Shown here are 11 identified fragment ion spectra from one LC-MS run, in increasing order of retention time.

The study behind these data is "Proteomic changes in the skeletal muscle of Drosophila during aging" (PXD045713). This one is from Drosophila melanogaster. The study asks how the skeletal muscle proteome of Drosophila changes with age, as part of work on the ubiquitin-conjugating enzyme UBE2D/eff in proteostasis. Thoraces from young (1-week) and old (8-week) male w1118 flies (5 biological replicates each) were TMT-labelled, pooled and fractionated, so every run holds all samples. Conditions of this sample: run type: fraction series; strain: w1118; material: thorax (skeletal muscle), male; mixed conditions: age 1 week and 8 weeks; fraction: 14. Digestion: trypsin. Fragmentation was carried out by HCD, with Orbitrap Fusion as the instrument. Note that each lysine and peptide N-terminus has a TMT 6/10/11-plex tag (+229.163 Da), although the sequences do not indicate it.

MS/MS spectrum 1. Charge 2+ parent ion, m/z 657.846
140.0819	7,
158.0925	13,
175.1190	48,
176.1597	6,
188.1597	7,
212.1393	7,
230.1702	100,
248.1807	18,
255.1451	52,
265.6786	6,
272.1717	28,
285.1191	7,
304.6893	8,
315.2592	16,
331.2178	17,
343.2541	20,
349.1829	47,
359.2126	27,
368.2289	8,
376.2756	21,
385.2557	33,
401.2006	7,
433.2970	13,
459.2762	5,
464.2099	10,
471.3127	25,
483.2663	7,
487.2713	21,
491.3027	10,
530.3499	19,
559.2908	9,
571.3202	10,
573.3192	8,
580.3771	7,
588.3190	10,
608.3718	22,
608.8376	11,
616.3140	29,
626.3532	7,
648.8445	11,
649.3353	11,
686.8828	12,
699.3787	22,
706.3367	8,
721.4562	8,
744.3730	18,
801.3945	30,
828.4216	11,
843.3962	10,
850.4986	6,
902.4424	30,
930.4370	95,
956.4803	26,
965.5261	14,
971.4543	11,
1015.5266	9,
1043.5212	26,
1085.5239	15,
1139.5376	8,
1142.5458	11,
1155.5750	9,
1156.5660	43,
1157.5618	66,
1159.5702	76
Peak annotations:
cleaved tag	230.1702
b6	930.4370
y2-NH3	255.1451
y1	175.1190
y3	385.2557
a6	902.4424
b5	801.3945
b3	616.3140
y2	272.1717
b1	359.2126
b7	1043.5212
y8	956.4803
y6	699.3787
b2	487.2713
b4	744.3730
a1	331.2178
y1-NH3	158.0925
p-NH3²⁺	649.3353
p-H2O²⁺	648.8445
y7	828.4216
a3	588.3190
y5	571.3202
a7	1015.5266
y3-NH3	368.2289
a2	459.2762
Matches:
#1 EQEQGELPR: 99%

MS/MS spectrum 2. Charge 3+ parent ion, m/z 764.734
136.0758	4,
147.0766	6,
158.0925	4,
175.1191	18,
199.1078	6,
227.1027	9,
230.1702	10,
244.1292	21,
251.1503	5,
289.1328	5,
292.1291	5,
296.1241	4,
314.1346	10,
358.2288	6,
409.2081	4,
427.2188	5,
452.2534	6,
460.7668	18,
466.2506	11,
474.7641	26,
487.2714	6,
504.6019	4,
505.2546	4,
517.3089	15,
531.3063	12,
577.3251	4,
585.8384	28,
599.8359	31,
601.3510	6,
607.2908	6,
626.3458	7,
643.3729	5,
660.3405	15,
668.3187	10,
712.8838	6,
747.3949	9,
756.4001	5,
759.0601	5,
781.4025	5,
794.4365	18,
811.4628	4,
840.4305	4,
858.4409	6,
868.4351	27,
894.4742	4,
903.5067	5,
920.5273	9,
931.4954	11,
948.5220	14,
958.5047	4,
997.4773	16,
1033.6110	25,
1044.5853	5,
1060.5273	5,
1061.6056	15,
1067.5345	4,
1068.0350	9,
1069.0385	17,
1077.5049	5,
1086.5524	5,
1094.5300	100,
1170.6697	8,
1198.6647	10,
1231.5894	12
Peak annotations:
y9	1094.5300
b8²⁺	599.8359
y7	868.4351
b6²⁺	474.7641
a7	1033.6110
b5-NH3	794.4365
y1	175.1191
y8	997.4773
b7	1061.6056
b6	948.5220
b7²⁺	531.3063
y10	1231.5894
b6-NH3	931.4954
b6-NH3²⁺	466.2506
cleaved tag	230.1702
int. PES	314.1346
y5	668.3187
b8	1198.6647
b11-H2O²⁺	747.3949
int. PE	227.1027
a6	920.5273
a8	1170.6697
b3-NH3	626.3458
b10²⁺	712.8838
int. PE-CO	199.1078
y10-H2O²⁺	607.2908
b2	487.2714
b1	358.2288
b11²⁺	756.4001
p-NH3³⁺	759.0601
b3	643.3729
b7-NH3	1044.5853
y6	781.4025
int. PESI	427.2188
y9-NH3	1077.5049
int. YQ	292.1291
int. HL	251.1503
y2-NH3	289.1328
imm(Y)	136.0758
b13²⁺	894.4742
int. PES-H2O	296.1241
b5	811.4628
y1-NH3	158.0925
b14²⁺	958.5047
y4	505.2546
Matches:
#1 QERPAHLHPESIYQAMR: 99%

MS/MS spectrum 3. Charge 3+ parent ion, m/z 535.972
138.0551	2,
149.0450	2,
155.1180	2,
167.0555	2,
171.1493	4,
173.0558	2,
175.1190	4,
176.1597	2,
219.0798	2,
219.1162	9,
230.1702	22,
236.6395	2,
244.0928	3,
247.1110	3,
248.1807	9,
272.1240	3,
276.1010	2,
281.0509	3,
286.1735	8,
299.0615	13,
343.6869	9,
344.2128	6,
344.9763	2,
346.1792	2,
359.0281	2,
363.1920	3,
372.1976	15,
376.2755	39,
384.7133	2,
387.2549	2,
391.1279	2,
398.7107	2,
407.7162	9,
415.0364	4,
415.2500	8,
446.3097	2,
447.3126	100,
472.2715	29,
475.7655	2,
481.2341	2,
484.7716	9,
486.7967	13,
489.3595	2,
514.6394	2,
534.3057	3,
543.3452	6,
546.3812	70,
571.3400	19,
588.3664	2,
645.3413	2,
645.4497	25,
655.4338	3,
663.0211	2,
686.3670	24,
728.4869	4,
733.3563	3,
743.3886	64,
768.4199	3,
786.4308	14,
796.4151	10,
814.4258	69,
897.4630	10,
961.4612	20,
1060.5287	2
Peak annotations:
y2	447.3126
y3	546.3812
b7	814.4258
b6	743.3886
y1	376.2755
b3	472.2715
y4	645.4497
b5	686.3670
cleaved tag	230.1702
b8	961.4612
b4	571.3400
a7	786.4308
b7-H2O	796.4151
b8-CH4SO	897.4630
int. M[Oxidation]V-CO	219.1162
b2	415.2500
a4	543.3452
b1	344.2128
y5-CH4SO	728.4869
int. GVD	272.1240
int. M[Oxidation]V	247.1110
int. DGA	244.0928
int. DG	173.0558
p-CH4SO³⁺	514.6394
int. AM[Oxidation]	219.0798
b9	1060.5287
int. GAM[Oxidation]	276.1010
a2	387.2549
int. M[Oxidation]VV	346.1792
int. DGAM[Oxidation]	391.1279
Matches:
#1 NAGVDGAM[Oxidation]VVAK: 99%

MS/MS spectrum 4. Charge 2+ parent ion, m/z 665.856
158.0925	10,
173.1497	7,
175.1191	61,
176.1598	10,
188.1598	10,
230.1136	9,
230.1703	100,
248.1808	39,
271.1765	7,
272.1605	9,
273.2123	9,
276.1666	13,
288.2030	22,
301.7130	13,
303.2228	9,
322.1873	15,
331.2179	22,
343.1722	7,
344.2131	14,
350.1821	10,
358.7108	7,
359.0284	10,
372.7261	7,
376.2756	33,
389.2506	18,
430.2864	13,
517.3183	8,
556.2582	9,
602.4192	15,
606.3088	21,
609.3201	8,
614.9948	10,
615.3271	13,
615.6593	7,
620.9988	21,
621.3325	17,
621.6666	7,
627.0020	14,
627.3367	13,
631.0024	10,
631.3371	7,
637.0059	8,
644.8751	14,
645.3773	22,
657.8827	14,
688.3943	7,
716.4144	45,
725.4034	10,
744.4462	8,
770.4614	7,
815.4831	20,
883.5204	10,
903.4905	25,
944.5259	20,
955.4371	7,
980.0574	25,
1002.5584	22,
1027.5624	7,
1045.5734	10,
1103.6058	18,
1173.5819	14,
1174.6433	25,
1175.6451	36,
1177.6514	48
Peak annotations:
cleaved tag	230.1703
y1	376.2756
b3	606.3088
b1	344.2131
y4	725.4034
b6	955.4371
Matches:
#1 NFDAYDK: 85%

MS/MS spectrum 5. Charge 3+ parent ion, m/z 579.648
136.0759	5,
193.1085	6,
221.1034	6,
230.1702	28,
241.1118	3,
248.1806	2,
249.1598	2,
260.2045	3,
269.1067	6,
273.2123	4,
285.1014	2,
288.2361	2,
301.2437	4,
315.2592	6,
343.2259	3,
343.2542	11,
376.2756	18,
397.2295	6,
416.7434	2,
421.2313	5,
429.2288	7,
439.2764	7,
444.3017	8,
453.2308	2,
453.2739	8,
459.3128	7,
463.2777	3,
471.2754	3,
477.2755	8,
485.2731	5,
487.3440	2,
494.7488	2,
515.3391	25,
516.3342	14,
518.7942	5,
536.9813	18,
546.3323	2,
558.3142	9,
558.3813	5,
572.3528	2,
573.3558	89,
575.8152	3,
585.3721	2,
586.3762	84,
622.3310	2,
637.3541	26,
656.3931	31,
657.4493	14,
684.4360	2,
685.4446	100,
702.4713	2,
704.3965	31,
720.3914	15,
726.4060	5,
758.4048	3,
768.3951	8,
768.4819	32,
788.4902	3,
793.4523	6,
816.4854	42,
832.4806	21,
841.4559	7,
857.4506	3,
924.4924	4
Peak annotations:
b5	685.4446
y4-CH4SO	573.3558
b4	586.3762
b6-CH4SO	768.4819
y5-CH4SO	704.3965
cleaved tag	230.1702
y4	637.3541
b3	515.3391
b6	832.4806
y1	376.2756
y3-CH4SO	516.3342
a5	657.4493
b1	343.2542
p-CH4SO³⁺	558.3142
b2	444.3017
y5	768.3951
y2-CH4SO	459.3128
y6-CH4SO	841.4559
a1	315.2592
a4	558.3813
b7²⁺	485.2731
y6-CH4SO²⁺	421.2313
y6²⁺	453.2308
a3	487.3440
Matches:
#1 ITAAVM[Oxidation]HMGGM[Oxidation]K: 98%

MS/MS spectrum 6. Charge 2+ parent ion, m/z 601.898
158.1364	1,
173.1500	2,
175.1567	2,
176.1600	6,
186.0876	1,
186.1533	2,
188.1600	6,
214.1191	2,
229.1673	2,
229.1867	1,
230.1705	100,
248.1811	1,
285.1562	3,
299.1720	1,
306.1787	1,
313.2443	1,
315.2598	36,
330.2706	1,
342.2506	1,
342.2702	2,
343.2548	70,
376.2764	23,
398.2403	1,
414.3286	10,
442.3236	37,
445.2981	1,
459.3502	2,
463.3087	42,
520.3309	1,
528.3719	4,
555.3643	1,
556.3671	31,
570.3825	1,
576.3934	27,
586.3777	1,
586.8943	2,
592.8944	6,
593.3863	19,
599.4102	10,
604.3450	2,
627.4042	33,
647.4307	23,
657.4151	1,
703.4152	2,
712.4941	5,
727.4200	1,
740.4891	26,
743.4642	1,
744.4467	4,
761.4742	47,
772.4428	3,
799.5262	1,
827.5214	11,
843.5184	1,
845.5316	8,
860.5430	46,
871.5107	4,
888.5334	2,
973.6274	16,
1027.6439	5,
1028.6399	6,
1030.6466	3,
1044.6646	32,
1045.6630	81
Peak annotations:
cleaved tag	230.1705
b1	343.2548
y5	761.4742
y6	860.5430
y2	463.3087
b2	442.3236
a1	315.2598
b4	627.4042
b3	556.3671
y3	576.3934
b5	740.4891
y1	376.2764
y4	647.4307
p-NH3²⁺	593.3863
b6	827.5214
a4	599.4102
a2	414.3286
p-H2O²⁺	592.8944
a5	712.4941
y5-NH3	744.4467
a3	528.3719
int. VNA	285.1562
int. VN	214.1191
y2-H2O	445.2981
a6	799.5262
y5-H2O	743.4642
y6-NH3	843.5184
int. VNAL	398.2403
int. NA	186.0876
int. NAL	299.1720
Matches:
#1 LVNALSK: 85%
#2 LVNAISK: 10%
Mass alone cannot separate the I and L versions.

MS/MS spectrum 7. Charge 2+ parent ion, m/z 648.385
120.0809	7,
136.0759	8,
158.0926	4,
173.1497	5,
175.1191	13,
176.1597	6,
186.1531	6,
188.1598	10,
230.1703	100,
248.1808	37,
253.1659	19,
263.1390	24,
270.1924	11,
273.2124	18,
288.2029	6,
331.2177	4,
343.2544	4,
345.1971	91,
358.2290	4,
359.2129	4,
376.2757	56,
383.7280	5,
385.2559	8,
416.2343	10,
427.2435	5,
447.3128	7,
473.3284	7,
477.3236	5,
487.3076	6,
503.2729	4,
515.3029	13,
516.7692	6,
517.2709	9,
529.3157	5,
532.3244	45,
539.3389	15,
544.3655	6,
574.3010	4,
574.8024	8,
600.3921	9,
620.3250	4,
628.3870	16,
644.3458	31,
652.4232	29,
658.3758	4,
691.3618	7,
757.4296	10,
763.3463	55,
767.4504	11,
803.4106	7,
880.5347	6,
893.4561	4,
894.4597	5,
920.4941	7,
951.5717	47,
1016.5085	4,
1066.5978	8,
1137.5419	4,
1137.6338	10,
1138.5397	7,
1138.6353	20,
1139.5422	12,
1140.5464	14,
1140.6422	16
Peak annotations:
cleaved tag	230.1703
b1	345.1971
y1	376.2757
y6	951.5717
b4	644.3458
y3	652.4232
y2	539.3389
y4	767.4504
b2	416.2343
b5	757.4296
imm(Y)	136.0759
b6	920.4941
y5	880.5347
b3	529.3157
Matches:
#1 DALDLYK: 99%

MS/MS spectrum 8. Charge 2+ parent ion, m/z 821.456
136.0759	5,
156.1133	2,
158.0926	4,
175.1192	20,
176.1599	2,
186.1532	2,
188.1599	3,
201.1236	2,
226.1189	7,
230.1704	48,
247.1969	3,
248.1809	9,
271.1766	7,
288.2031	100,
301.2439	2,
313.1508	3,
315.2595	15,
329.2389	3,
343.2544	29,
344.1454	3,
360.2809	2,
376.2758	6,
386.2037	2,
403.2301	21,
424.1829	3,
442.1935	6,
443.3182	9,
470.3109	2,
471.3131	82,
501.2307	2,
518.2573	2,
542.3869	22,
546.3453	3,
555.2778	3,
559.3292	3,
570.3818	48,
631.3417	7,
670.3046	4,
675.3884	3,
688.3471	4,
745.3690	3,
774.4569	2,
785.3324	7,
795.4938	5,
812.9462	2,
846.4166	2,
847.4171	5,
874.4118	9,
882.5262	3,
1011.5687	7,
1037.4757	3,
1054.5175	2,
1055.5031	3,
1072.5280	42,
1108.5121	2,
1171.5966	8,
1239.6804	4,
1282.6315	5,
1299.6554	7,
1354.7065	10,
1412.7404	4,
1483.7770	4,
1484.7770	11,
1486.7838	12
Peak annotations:
y2	288.2031
b2	471.3131
b3	570.3818
cleaved tag	230.1704
y9	1072.5280
b1	343.2544
a3	542.3869
y3	403.2301
y1	175.1192
a1	315.2595
b10	1354.7065
a2	443.3182
y10	1171.5966
b7	1011.5687
y5	631.3417
int. PQ	226.1189
y11	1299.6554
y2-NH3	271.1766
int. PQSE	442.1935
b5	795.4938
y7	847.4171
y11-NH3	1282.6315
y1-NH3	158.0926
b9	1239.6804
int. PQSEID	670.3046
y9-NH3	1055.5031
int. PQS	313.1508
int. PQSEI	555.2778
b6	882.5262
int. IDD	344.1454
p-NH3²⁺	812.9462
y9-H2O	1054.5175
y4	518.2573
y4-NH3	501.2307
y3-NH3	386.2037
Matches:
#1 LQVPQSEIDDLR: 99%

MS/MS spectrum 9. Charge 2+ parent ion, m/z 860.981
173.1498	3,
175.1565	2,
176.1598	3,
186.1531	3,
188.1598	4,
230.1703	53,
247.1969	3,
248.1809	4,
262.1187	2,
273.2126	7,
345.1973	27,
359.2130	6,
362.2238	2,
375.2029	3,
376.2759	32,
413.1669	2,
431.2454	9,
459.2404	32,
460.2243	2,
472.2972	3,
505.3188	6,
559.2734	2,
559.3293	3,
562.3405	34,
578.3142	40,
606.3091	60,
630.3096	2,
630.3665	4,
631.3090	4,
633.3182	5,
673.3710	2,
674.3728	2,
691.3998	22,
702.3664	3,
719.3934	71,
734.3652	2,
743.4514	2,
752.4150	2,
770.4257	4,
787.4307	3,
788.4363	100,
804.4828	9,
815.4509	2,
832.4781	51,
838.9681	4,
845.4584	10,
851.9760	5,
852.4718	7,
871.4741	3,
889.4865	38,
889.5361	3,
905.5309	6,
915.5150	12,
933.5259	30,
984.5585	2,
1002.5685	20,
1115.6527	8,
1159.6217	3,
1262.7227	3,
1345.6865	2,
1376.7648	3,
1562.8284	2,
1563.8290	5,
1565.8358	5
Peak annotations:
y5	788.4363
b4	719.3934
b3	606.3091
cleaved tag	230.1703
b5	832.4781
a3	578.3142
y6	889.4865
y3	562.3405
y1	376.2759
b2	459.2404
b6	933.5259
b1	345.1973
a4	691.3998
y7	1002.5685
b6-H2O	915.5150
a2	431.2454
a5	804.4828
y8	1115.6527
p-NH3²⁺	852.4718
a6	905.5309
y2	505.3188
p-H2O²⁺	851.9760
y5-H2O	770.4257
b8	1159.6217
b4-NH3	702.3664
int. NFL	375.2029
y6-H2O	871.4741
y9	1262.7227
y10	1376.7648
int. PEGE	413.1669
y4-H2O	673.3710
b5-NH3	815.4509
y7-H2O	984.5585
b10	1345.6865
int. NF	262.1187
Matches:
#1 DNFLLTPEGEK: 99%

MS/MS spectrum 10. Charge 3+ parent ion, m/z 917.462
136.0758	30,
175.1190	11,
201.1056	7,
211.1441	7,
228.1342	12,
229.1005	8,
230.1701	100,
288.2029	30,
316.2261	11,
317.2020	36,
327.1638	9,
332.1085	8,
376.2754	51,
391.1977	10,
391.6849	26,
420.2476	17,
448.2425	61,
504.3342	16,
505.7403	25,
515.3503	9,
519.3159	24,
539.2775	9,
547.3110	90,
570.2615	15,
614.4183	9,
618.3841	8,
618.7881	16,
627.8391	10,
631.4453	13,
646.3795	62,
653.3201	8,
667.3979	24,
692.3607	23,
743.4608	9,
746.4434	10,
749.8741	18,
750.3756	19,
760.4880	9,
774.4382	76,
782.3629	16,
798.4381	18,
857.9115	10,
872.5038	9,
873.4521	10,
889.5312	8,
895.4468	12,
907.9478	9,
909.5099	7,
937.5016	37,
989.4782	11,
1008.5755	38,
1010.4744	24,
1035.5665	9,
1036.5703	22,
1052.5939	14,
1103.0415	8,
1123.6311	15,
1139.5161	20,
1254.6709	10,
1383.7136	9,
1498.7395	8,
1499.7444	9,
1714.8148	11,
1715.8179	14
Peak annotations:
cleaved tag	230.1701
b3	547.3110
b5	774.4382
b4	646.3795
b2	448.2425
y1	376.2754
a7	1008.5755
b6	937.5016
b1	317.2020
imm(Y)	136.0758
a3	519.3159
y9²⁺	692.3607
b7	1036.5703
y10²⁺ isotope	750.3756
y10²⁺	749.8741
a2	420.2476
y7	1123.6311
y6	1052.5939
y12 isotope	1715.8179
y3	631.4453
int. VQ	228.1342
y12	1714.8148
y3²⁺	316.2261
y12²⁺	857.9115
y8²⁺	627.8391
a5	746.4434
int. VQY	391.1977
y8	1254.6709
y5-NH3	872.5038
y9	1383.7136
y4	760.4880
y4-NH3	743.4608
y6-NH3	1035.5665
y3-NH3	614.4183
y10 isotope	1499.7444
y2-NH3	515.3503
y5	889.5312
y10	1498.7395
int. TDD	332.1085
a4	618.3841
a6	909.5099
Matches:
#1 SMVVQYVTDDEMAYEEVRK: 99%

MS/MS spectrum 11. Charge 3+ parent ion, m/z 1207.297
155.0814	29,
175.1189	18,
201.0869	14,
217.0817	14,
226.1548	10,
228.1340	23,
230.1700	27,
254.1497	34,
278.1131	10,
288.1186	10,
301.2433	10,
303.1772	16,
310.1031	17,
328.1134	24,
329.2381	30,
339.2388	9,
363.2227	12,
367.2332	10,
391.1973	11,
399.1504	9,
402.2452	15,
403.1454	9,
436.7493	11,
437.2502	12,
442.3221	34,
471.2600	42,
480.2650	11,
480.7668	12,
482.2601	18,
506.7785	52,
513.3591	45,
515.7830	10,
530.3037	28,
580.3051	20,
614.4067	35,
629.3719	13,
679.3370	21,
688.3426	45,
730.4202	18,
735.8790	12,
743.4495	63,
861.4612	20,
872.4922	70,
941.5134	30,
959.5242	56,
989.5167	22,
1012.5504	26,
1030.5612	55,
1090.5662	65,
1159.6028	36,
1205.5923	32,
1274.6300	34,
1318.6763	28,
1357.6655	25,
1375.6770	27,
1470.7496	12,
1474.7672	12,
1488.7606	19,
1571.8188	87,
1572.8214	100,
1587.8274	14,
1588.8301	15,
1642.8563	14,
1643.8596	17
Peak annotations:
y14 isotope	1572.8214
y14	1571.8188
b6	872.4922
y9	1090.5662
b5	743.4495
b7	959.5242
b8	1030.5612
b3	513.3591
b9	1159.6028
b4	614.4067
int. PGV	254.1497
b10	1274.6300
b2	442.3221
y10	1205.5923
b1	329.2381
b7-H2O	941.5134
int. PG	155.0814
y11	1318.6763
y4	530.3037
cleaved tag	230.1700
b11	1375.6770
b8-H2O	1012.5504
b11-H2O	1357.6655
int. LN	228.1340
y8	989.5167
y7	861.4612
b12	1488.7606
y6	730.4202
int. PGVID	482.2601
y1	175.1189
y15 isotope	1643.8596
y2	303.1772
b13 isotope	1588.8301
y3	402.2452
y15	1642.8563
b13	1587.8274
int. ES	217.0817
int. AE	201.0869
y5	629.3719
b12-H2O	1470.7496
y13	1474.7672
int. LNY	391.1973
a1	301.2433
int. ESA	288.1186
int. NY	278.1131
int. PGVI	367.2332
int. SAED	403.1454
Matches:
#1 VLATEESAEDTLVLNYAPGVIDTQMTVQVQR: 99%